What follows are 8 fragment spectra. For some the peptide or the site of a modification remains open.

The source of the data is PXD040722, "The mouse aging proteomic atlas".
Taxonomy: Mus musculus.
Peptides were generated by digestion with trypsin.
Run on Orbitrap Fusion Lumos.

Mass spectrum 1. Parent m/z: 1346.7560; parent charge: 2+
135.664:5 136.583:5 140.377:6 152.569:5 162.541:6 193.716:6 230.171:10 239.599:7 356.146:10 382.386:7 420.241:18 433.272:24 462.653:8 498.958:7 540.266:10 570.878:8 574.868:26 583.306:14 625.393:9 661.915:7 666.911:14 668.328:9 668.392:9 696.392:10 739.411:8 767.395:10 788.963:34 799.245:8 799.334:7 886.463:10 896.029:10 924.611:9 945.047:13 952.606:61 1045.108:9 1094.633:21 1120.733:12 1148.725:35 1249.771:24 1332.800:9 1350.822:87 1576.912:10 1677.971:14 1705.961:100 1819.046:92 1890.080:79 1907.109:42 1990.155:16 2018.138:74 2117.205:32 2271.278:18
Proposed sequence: (+304.21)-QSK(+304.21)PVTTPEEIAQVATISAN (0.99)
Calculated monoisotopic mass: 2691.4940 Da
Precursor mass error: +1.3 ppm
Share of listed intensity explained: 69%
Backbone bonds with an ion: 12 of 19
Protein's organism: Mus musculus
Interpreted peaks:
b1: 433.27
b3: 952.61
b5: 1148.73
b6: 1249.77
b7: 1350.82
b9: 1576.91
b10: 1705.96
b11: 1819.05
b12: 1890.08
b13: 2018.14
b14: 2117.21
b15++: 1094.63
b7-H2O: 1332.80
b16-H2O: 2271.28
a3: 924.61
a5: 1120.73
a10: 1677.97
a13: 1990.16
internal PEE: 356.15
internal PEEIA: 540.27
internal PEEIAQ: 668.33

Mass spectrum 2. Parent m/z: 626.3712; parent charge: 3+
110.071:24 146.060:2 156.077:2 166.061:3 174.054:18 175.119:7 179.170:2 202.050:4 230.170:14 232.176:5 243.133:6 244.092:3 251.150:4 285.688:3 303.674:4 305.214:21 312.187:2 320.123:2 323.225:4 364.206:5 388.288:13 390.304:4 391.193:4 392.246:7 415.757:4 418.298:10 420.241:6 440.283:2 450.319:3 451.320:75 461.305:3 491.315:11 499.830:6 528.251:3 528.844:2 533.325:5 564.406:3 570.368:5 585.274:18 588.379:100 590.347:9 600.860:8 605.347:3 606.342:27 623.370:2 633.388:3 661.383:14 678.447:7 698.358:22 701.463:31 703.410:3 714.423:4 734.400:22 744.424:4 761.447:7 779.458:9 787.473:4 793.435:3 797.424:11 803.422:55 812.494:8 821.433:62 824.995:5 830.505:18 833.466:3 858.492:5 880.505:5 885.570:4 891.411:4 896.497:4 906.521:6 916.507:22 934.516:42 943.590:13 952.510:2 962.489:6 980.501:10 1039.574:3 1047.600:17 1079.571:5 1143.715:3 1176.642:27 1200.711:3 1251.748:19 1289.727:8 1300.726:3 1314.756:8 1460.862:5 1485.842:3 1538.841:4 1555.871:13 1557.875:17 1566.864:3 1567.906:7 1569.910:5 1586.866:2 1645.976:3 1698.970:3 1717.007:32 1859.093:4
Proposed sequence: (+304.21)-SVN(+0.98)QSLLELHK(+304.21) (0.99)
Calculated monoisotopic mass: 1876.0915 Da
Precursor mass error: +0.1 ppm
Share of listed intensity explained: 58%
Backbone bonds with an ion: 10 of 10
Protein's organism: Mus musculus
Interpreted peaks:
y1: 451.32
y2: 588.38
y3: 701.46
y4: 830.51
y4++: 415.76
y5: 943.59
y6++: 528.84
y7: 1143.72
b1: 392.25
b2: 491.32
b3: 606.34
b4: 734.40
b5: 821.43
b6: 934.52
b7: 1047.60
b8: 1176.64
b9: 1289.73
y2-H2O: 570.37
y4-H2O: 812.49
b5-H2O: 803.42
b6-H2O: 916.51
a5: 793.44
a6: 906.52
internal LE: 243.13
internal N(+0.98)Q: 244.09
internal LH: 251.15
H immonium: 110.07
cleaved tag: 305.21

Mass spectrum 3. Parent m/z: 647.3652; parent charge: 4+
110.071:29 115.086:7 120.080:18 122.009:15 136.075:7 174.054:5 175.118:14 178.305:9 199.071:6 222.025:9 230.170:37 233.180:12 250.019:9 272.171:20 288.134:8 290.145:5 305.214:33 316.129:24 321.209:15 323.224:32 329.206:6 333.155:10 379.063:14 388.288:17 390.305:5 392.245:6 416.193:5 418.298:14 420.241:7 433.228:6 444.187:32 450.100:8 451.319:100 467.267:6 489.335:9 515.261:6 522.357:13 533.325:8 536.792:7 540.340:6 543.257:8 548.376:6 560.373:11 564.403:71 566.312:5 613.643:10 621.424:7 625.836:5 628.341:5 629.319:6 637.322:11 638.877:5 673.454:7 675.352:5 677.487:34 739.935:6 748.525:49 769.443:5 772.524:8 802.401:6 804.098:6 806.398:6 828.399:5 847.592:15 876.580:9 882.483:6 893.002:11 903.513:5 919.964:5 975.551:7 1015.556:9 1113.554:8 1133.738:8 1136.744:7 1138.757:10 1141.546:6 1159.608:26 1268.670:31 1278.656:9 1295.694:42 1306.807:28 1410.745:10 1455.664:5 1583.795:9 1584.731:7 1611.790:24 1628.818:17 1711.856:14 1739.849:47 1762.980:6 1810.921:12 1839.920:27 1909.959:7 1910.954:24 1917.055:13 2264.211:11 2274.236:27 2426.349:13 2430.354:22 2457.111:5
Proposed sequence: [+304.2071]-C[+45.9877]K[+304.2071]EGSHPW[+31.9898]QVALLK[+304.2071] (0.40)
Interpreted peaks:
y1: 451.32
y2: 564.40
y3: 677.49
y4: 748.53
y5: 847.59
b3: 1015.56
b4++: 536.79
b5: 1159.61
b8: 1611.79
b8++: 806.40
b9: 1739.85
b10++: 919.96
b10+++: 613.64
b11: 1909.96
b11+++: 637.32
b6-H2O: 1278.66
a8: 1583.80
a9: 1711.86
internal PW[+31.9898]Q: 444.19
internal PW[+31.9898]QV: 543.26
H immonium: 110.07
cleaved tag: 305.21

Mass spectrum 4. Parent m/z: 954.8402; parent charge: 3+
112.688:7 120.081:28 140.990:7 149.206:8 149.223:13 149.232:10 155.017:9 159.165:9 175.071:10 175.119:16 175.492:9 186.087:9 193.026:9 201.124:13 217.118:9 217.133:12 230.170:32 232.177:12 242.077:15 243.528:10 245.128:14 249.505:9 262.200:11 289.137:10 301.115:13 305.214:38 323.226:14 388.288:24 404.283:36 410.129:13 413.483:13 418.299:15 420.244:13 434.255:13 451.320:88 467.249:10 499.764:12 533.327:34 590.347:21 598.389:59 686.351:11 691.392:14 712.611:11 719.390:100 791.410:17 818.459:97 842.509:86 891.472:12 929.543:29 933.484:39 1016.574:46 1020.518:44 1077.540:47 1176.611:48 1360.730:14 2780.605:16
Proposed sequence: (+304.21)-VEGEVN(+0.98)SGVGQDGSLLSSPFFK(+304.21) (0.99)
Calculated monoisotopic mass: 2861.4944 Da
Precursor mass error: +1.5 ppm
Share of listed intensity explained: 69%
Backbone bonds with an ion: 14 of 21
Protein's organism: Mus musculus
Interpreted peaks:
y1: 451.32
y2: 598.39
y4: 842.51
y5: 929.54
y6: 1016.57
b1: 404.28
b2: 533.33
b3: 590.35
b4: 719.39
b5: 818.46
b6: 933.48
b7: 1020.52
b8: 1077.54
b9: 1176.61
a4: 691.39
internal SS: 175.07
internal GQ: 186.09
internal SL: 201.12
internal PF-CO: 217.13
internal PF: 245.13
internal GQD: 301.12
F immonium: 120.08
cleaved tag: 305.21

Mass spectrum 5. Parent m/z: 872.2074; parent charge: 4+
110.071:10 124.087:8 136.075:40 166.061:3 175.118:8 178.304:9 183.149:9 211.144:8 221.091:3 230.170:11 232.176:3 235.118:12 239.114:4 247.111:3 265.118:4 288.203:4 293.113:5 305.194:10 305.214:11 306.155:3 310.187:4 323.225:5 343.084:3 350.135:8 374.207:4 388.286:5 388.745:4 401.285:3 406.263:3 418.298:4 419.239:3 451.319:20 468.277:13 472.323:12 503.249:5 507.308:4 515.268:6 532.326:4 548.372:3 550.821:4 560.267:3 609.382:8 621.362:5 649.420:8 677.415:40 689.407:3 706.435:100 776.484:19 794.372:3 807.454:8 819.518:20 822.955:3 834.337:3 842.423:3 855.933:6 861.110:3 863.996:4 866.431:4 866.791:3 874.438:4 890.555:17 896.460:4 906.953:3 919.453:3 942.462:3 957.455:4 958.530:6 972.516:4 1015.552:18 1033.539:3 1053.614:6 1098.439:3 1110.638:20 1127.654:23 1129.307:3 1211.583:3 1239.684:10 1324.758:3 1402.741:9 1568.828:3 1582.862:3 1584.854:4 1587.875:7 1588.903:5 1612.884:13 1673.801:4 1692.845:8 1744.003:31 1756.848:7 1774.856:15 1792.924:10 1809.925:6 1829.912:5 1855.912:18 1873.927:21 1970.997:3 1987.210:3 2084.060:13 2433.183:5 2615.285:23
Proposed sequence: (+304.21)-TTGIVM(+15.99)D(-18.01)SGDGVTHTVPIYEGYALPHAILR (0.25) or (+304.21)-TTGIVM(+15.99)DSGD(-18.01)GVTHTVPIYEGYALPHAILR (0.25) or (+304.21)-TTGIVM(+15.99)DS(-18.01)GDGVTHTVPIYEGYALPHAILR (0.15) or (+304.21)-TTGIVM(+15.99)DSGDGVT(-18.01)HTVPIYEGYALPHAILR (0.10)
Localization is not certain.
Interpreted peaks, assuming the first:
y1: 175.12
y2: 288.20
y3: 401.29
y4: 472.32
y5: 609.38
y5++: 305.19
y6: 706.44
y7: 819.52
y8: 890.56
y9: 1053.61
y10: 1110.64
y11: 1239.68
y12: 1402.74
y14: 1612.88
b1: 406.26
b2: 507.31
b4: 677.42
b5: 776.48
b14: 1673.80
b15: 1774.86
b16: 1873.93
b18: 2084.06
b21: 2433.18
y6-NH3: 689.41
b15-H2O: 1756.85
b16-CH4SO: 1809.93
b16-H2O: 1855.91
b18-H2O++: 1033.54
a4: 649.42
internal PI-CO: 183.15
internal PI: 211.14
internal GY: 221.09
internal PH: 235.12
internal TH: 239.11
internal VM(+15.99): 247.11
internal YE-CO: 265.12
internal YE: 293.11
internal PHA: 306.16
internal YEG: 350.14
internal PIY: 374.21
internal ALPH: 419.24
internal PIYE: 503.25
internal PHAIL: 532.33
internal PIYEG: 560.27
H immonium: 110.07
Y immonium: 136.08
cleaved tag: 305.21

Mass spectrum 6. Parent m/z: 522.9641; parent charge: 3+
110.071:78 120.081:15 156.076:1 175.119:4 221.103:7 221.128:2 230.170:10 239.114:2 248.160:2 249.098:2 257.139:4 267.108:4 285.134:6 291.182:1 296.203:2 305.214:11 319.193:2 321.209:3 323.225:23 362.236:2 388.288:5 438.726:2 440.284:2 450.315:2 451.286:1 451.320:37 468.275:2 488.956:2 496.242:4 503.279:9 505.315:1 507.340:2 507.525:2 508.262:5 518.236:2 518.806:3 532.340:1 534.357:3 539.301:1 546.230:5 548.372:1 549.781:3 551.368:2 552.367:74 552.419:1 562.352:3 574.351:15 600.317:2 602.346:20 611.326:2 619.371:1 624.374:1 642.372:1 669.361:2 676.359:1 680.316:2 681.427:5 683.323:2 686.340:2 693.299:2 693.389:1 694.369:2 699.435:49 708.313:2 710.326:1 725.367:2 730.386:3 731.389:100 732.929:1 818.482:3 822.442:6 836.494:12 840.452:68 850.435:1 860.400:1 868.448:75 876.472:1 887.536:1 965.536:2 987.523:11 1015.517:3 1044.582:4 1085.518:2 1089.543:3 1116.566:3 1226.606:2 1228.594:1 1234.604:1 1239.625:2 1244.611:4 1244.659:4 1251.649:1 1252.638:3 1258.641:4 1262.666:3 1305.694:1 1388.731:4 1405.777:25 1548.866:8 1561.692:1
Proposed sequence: (+304.21)-Q(-17.03)SVEHFTK(+304.21) (0.75)
Interpreted peaks:
y1: 451.32
y2: 552.37
y3: 699.44
y4: 836.49
y5: 965.54
b2: 503.28
b3: 602.35
b4: 731.39
b5: 868.45
b6: 1015.52
b6++: 508.26
b7: 1116.57
y2-H2O: 534.36
y3-H2O: 681.43
y4-H2O: 818.48
b5-H2O: 850.44
b7-H2O++: 549.78
a3: 574.35
a5: 840.45
a6: 987.52
internal EH-CO: 239.11
internal EH-H2O: 249.10
internal HF-CO: 257.14
internal EH: 267.11
internal HF: 285.13
H immonium: 110.07
F immonium: 120.08
cleaved tag: 305.21

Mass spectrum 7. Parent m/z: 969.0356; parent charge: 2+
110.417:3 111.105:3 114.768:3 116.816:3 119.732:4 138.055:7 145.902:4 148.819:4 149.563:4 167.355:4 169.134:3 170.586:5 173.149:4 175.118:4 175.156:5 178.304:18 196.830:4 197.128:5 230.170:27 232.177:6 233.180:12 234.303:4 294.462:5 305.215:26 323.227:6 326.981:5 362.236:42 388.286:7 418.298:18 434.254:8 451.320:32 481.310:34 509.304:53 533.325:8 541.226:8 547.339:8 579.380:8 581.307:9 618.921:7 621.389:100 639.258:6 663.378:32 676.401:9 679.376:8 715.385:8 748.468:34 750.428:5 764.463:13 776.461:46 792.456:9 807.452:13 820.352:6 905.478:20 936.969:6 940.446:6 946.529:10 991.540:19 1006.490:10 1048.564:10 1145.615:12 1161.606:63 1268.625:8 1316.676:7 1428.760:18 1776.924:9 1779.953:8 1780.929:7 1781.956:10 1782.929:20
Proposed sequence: (+304.21)-GFPGLP(+15.99)GPSGEP(+15.99)GK(+304.21) (0.75)
Interpreted peaks:
y1: 451.32
y3: 621.39
y4: 750.43
y5: 807.45
y7: 991.54
y8: 1048.56
y9: 1161.61
y9++: 581.31
y12: 1428.76
b1: 362.24
b2: 509.30
b4: 663.38
b5: 776.46
b7: 946.53
b11: 1316.68
a2: 481.31
a5: 748.47
internal P(+15.99)GPSGE: 541.23
cleaved tag: 305.22

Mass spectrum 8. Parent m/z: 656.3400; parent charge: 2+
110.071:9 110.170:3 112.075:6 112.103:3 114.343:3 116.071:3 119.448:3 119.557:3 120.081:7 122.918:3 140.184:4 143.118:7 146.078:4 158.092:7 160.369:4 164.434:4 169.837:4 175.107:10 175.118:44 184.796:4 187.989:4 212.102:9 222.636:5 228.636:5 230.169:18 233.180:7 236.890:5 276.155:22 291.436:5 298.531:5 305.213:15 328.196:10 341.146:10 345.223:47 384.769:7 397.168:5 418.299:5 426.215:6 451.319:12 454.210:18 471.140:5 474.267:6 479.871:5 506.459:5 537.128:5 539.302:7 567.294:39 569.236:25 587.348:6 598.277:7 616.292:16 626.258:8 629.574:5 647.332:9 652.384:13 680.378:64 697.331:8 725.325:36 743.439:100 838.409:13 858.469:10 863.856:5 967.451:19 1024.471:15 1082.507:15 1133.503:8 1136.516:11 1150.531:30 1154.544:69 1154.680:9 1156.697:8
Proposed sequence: [+304.2071]-C[+45.9877]N[+0.9840]GVLEGIR (0.90)
Interpreted peaks:
y1: 175.12
y3: 345.22
y4: 474.27
y5: 587.35
y7: 743.44
y8: 858.47
b1: 454.21
b2: 569.24
b3: 626.26
b4: 725.33
b5: 838.41
b6: 967.45
b7: 1024.47
y1-NH3: 158.09
y3-NH3: 328.20
a1: 426.22
a4: 697.33
prec-H2O++: 647.33
cleaved tag: 305.21